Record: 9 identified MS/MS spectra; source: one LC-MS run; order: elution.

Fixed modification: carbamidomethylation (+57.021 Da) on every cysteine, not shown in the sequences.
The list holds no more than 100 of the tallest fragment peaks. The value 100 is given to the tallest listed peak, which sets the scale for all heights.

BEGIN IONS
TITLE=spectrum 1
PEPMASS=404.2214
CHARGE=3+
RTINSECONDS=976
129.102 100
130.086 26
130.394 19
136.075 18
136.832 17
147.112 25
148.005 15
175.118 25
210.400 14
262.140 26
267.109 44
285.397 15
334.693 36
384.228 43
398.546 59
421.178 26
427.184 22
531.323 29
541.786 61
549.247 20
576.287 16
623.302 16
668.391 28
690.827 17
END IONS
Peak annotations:
129.102 → y_1-H2O
130.086 → y_1-NH3
147.112 → y_1
267.109 → int(HE)
334.693 → y_5(2+)
384.228 → y_6(2+)
398.546 → precursor-NH3(3+)
427.184 → b_4-NH3
531.323 → y_4
541.786 → y_9(2+)
668.391 → y_5
Shortlist:
1) KAEDVHEVRK (confident)
Modifications: none | Formula: C51H87N17O17 | Bond coverage: 5 of 9

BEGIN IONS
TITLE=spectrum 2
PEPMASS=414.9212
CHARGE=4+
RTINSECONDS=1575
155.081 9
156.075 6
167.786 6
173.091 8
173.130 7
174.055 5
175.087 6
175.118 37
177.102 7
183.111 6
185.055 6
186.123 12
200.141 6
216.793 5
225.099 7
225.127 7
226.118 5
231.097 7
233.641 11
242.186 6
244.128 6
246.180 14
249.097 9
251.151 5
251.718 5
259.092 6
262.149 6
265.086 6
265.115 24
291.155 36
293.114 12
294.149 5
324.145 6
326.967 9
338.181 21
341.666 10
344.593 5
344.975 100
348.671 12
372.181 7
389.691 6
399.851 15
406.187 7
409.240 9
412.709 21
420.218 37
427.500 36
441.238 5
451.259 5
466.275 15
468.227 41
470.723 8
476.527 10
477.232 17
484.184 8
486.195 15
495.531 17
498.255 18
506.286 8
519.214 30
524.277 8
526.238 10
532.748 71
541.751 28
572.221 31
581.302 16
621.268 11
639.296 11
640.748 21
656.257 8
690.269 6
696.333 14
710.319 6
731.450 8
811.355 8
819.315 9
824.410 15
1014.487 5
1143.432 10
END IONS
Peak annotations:
155.081 → b_2-H2O
173.091 → b_2
175.118 → y_1
225.127 → y_3-NH3(2+)
233.641 → y_3(2+)
291.155 → y_4(2+)
338.181 → y_2
348.671 → y_5(2+)
427.500 → y_10(3+)
466.275 → y_3
476.527 → y_11(3+)
486.195 → y_7(2+)
495.531 → y_12(3+)
519.214 → y_13(3+)
572.221 → y_9(2+)
581.302 → y_4
640.748 → y_10(2+)
696.333 → y_5
811.355 → y_6
1143.432 → y_9
Shortlist:
1) TAGFHGDCDDDKYR (confident)
Modifications: only the fixed ones | Formula: C68H97N21O26S | Bond coverage: 12 of 13

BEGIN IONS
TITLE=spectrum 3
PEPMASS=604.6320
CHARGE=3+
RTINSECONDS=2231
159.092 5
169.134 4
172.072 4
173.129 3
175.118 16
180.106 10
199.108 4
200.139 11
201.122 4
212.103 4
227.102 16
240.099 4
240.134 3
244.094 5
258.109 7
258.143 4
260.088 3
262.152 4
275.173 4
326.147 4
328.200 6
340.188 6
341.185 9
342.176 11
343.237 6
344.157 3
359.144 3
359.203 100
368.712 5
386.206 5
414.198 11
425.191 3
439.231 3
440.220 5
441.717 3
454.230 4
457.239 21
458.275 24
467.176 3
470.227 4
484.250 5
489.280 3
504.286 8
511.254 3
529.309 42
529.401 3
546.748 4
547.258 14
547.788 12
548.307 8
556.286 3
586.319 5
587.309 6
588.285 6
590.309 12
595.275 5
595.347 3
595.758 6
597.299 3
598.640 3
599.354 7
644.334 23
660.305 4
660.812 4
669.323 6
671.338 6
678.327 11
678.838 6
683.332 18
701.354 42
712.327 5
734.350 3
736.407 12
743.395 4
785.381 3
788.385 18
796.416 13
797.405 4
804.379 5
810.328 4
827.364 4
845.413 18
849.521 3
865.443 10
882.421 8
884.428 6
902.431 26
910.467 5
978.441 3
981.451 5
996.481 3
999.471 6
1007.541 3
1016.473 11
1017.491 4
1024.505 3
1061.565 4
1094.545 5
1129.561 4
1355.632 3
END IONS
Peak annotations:
172.072 → int(NG)
175.118 → y_1
180.106 → y_3(2+)
199.108 → int(EP-CO)
200.139 → b_2
227.102 → int(EP)
240.099 → int(QE-H2O)
244.094 → int(GDA)
258.109 → int(QE)
260.088 → int(SGD)
262.152 → y_2
328.200 → b_3
340.188 → int(PEL)
342.176 → b_6(2+)
359.203 → y_3
386.206 → int(KQE)
414.198 → y_9-H2O(2+)
439.231 → b_4-H2O
440.220 → b_4-NH3
454.230 → int(PELN)
457.239 → b_4
458.275 → y_4
484.250 → b_9(2+)
511.254 → int(PELNG)
529.309 → y_5
547.258 → b_11-H2O(2+)
556.286 → y_12-H2O(2+)
598.640 → precursor-H2O(3+)
644.334 → y_6
669.323 → y_14-H2O(2+)
678.327 → y_14(2+)
683.332 → b_6
701.354 → y_7
734.350 → y_15-NH3(2+)
788.385 → y_8
796.416 → b_7
845.413 → y_9
884.428 → y_10-H2O
902.431 → y_10
910.467 → b_8
1016.473 → y_11
1024.505 → b_10
1129.561 → y_12
1355.632 → y_14
Shortlist:
1) AKQEPELNGGSGDAVPSR (confident)
Modifications: none | Formula: C74H122N24O29 | Bond coverage: 15 of 17

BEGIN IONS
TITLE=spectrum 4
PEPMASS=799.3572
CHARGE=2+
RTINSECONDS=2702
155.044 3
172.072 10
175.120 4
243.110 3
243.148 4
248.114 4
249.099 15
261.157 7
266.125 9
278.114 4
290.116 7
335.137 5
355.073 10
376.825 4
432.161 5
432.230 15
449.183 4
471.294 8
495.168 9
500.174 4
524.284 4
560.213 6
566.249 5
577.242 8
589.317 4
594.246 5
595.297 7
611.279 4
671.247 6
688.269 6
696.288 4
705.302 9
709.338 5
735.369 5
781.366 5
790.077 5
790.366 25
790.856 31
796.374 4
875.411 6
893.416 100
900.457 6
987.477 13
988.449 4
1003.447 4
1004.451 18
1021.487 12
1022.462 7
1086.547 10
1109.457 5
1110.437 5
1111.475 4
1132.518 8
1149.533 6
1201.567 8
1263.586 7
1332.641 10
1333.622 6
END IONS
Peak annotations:
243.148 → y_2-H2O
248.114 → b_2-H2O
249.099 → b_2-NH3
261.157 → y_2
266.125 → b_2
471.294 → y_4
495.168 → b_4-NH3
790.366 → precursor-H2O(2+)
790.856 → precursor-NH3(2+)
900.457 → y_8
987.477 → y_9
1086.547 → y_10
1110.437 → b_10-NH3
1201.567 → y_11
Shortlist:
1) QHMDVSGEENPLNK (fairly confident)
Modifications: none | Formula: C65H104N20O25S | Bond coverage: 7 of 13

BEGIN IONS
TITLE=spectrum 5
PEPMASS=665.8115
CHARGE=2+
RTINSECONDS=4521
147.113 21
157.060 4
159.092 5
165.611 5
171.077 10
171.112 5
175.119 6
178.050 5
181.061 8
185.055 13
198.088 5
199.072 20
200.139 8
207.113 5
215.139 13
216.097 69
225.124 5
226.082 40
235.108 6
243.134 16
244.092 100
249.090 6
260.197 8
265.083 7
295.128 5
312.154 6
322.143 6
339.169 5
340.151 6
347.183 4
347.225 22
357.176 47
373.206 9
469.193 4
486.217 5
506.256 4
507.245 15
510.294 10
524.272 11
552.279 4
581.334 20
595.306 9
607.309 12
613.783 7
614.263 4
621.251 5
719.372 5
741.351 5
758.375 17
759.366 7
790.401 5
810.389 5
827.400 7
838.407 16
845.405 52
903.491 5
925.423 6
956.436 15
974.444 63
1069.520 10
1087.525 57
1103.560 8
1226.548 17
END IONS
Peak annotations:
147.113 → y_1
215.139 → int(LE-CO)
216.097 → a_2
225.124 → int(LE-H2O)
226.082 → b_2-H2O
243.134 → int(LE)
244.092 → b_2
339.169 → b_3-H2O
340.151 → b_3-NH3
357.176 → b_3
469.193 → b_4-NH3
486.217 → b_4
827.400 → y_7-H2O
845.405 → y_7
956.436 → y_8-H2O
974.444 → y_8
1069.520 → y_9-H2O
1087.525 → y_9
Shortlist:
1) DQLEPPEIDM(+15.99)K (fairly confident)
Modifications: oxidation on M10 | Formula: C56H91N13O22S | Bond coverage: 4 of 10

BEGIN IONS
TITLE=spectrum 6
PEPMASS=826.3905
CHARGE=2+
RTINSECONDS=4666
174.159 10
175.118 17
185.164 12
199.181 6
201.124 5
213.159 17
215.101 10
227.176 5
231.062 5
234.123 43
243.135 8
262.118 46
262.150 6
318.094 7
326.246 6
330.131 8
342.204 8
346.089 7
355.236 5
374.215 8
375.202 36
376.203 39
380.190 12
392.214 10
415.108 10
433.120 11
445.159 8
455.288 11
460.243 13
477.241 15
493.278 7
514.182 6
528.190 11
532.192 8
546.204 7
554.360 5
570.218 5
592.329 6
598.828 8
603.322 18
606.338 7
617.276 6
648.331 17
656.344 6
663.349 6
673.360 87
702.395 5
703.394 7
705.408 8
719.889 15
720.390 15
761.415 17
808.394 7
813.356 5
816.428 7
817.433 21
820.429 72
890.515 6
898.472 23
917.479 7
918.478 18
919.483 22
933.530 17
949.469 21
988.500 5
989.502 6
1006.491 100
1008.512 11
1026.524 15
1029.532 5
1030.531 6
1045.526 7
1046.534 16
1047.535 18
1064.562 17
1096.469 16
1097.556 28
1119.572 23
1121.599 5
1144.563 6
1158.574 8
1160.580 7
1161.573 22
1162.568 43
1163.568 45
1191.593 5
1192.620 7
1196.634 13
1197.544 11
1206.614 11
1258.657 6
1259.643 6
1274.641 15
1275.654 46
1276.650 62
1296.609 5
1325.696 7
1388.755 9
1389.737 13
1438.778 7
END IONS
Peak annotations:
392.214 → y_4
570.218 → b_5-H2O
592.329 → y_6
705.408 → y_7
820.429 → y_8
933.530 → y_9
1047.535 → y_10-NH3
1064.562 → y_10
1192.620 → y_11
Shortlist:
1) ESENQMLDLTVTGSK (fairly confident)
Modifications: none | Formula: C67H114N18O28S | Bond coverage: 7 of 14
Probably mixed in: VDDDSLGEFPVTNSR, 2+, precursor 825.88. Ions: y_1 175.118, b_2 215.101, y_2 262.150, b_3 330.131, y_4 477.241, y_6 673.360, y_8 949.469, y_9 1006.491, y_10 1119.572, y_11 1206.614

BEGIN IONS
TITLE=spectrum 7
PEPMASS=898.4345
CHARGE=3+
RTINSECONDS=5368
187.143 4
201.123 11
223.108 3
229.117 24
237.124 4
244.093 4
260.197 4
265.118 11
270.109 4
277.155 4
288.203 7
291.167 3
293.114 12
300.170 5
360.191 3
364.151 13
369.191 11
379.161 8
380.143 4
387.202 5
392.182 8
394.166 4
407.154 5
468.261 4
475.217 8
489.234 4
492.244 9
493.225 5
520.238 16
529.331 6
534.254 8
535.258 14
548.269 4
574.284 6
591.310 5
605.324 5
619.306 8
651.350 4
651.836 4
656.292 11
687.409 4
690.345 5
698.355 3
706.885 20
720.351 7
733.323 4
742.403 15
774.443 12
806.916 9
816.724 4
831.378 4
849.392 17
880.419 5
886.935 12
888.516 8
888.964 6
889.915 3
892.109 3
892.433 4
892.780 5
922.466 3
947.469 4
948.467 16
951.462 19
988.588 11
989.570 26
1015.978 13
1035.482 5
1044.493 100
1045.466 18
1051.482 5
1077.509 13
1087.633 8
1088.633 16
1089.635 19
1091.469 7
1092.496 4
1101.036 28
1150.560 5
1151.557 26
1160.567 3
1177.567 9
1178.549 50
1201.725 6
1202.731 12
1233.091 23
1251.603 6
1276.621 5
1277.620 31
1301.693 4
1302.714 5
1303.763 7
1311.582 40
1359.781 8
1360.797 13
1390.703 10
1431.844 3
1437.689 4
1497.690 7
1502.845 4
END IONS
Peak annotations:
201.123 → a_2
229.117 → b_2
288.203 → y_2
392.182 → b_3
475.217 → b_4-H2O
493.225 → b_4
706.885 → y_12(2+)
742.403 → y_13(2+)
806.916 → y_14(2+)
886.935 → y_15(2+)
892.433 → precursor-H2O(3+)
951.462 → y_16(2+)
1015.978 → y_17(2+)
1035.482 → y_18-H2O(2+)
1044.493 → y_18(2+)
1101.036 → y_19(2+)
1151.557 → y_20(2+)
1233.091 → y_21(2+)
Shortlist:
1) VEYTLGEECEAPGQRPLAFEELR (confident)
Modifications: only the fixed ones | Formula: C117H181N31O40S | Bond coverage: 11 of 22

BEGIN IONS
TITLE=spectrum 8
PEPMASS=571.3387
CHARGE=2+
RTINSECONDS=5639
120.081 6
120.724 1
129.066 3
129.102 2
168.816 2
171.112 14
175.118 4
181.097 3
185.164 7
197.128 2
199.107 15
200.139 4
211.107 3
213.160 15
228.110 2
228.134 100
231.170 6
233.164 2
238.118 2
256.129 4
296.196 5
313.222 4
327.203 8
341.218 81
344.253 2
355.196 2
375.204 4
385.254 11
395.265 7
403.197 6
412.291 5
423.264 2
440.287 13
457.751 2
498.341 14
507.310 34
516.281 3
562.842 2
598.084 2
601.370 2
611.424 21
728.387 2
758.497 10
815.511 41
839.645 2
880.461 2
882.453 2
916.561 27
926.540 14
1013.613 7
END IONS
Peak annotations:
120.081 → F immonium
129.066 → b_2
175.118 → y_1
238.118 → int(PTG-H2O)
256.129 → int(PTG)
385.254 → y_3
403.197 → int(PTGF)
498.341 → y_4
507.310 → y_9(2+)
516.281 → int(PTGFI)
611.424 → y_5
758.497 → y_6
815.511 → y_7
916.561 → y_8
1013.613 → y_9
Shortlist:
1) GAPTGFILPIR (confident)
Modifications: none | Formula: C54H88N14O13 | Bond coverage: 8 of 10

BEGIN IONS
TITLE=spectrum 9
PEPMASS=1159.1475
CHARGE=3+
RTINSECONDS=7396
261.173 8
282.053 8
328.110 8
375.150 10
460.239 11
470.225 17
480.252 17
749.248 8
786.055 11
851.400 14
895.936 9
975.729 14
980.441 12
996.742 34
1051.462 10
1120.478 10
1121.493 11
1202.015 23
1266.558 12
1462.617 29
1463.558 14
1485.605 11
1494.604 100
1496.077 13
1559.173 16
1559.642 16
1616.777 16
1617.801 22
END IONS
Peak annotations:
328.110 → int(PDD)
375.150 → int(SGTE)
470.225 → b_5-H2O
480.252 → y_4
851.400 → y_8
980.441 → y_9
1051.462 → y_10
1120.478 → y_19(2+)
1202.015 → y_20(2+)
1485.605 → y_25-H2O(2+)
1494.604 → y_25(2+)
Shortlist:
1) LSGTEPDDEEYQEFEEM(+15.99)LEHAEGAQDFASR (fairly confident)
Modifications: oxidation on M17 | Formula: C146H211N37O60S | Bond coverage: 7 of 29

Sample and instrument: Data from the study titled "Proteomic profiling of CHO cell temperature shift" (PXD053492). Taxon: Cricetulus griseus. Experimental condition: strain: CHO-K1 (monoclonal antibody producing); material: cells; medium: SFM-II; treatment: temperature shift to 31 °C. The proteins were cleaved with trypsin. Acquisition: HCD on Orbitrap Eclipse.